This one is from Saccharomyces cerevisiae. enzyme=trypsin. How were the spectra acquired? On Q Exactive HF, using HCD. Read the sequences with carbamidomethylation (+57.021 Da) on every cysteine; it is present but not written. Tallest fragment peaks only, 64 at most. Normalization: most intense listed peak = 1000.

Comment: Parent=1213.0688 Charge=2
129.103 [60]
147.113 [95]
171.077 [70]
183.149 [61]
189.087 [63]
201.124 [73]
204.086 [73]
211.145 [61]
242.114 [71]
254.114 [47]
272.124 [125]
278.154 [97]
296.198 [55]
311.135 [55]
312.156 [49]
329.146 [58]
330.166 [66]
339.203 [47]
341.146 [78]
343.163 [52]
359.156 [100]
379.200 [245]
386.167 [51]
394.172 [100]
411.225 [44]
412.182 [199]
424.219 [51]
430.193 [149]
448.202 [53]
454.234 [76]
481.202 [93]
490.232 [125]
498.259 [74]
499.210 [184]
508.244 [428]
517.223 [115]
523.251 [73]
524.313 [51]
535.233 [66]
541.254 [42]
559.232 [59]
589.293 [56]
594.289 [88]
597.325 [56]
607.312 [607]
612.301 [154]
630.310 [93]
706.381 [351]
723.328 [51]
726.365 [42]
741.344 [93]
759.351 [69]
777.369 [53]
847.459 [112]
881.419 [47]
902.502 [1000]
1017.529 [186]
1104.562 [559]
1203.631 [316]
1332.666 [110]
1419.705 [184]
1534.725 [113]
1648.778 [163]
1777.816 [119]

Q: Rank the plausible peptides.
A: STTSASLENDSEVSDPVVVETMK (firm, 99%)

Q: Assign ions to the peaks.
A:
y1 147.113
y2 278.154
y3 379.200
y4 508.244
y5 607.312
y6 706.381
y8 902.502
y9 1017.529
y10 1104.562
y11 1203.631
y12 1332.666
y13 1419.705
y14 1534.725
y15 1648.778
y16 1777.816
b2 189.087
b5 448.202
b6 535.233
b8 777.369
y1-H2O 129.103
y4-H2O 490.232
b2-H2O 171.077
b3-H2O 272.124
b4-H2O 359.156
b5-H2O 430.193
b6-H2O 517.223
b7-H2O 630.310
b8-H2O 759.351
internal-SL 201.124
internal-PVV 296.198
internal-DPV 312.156
internal-SLE 330.166
internal-DPVV 411.225

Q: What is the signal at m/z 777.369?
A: m/z 777.369 represents b8, namely the first 8 residues (STTSASLE), charge 1+.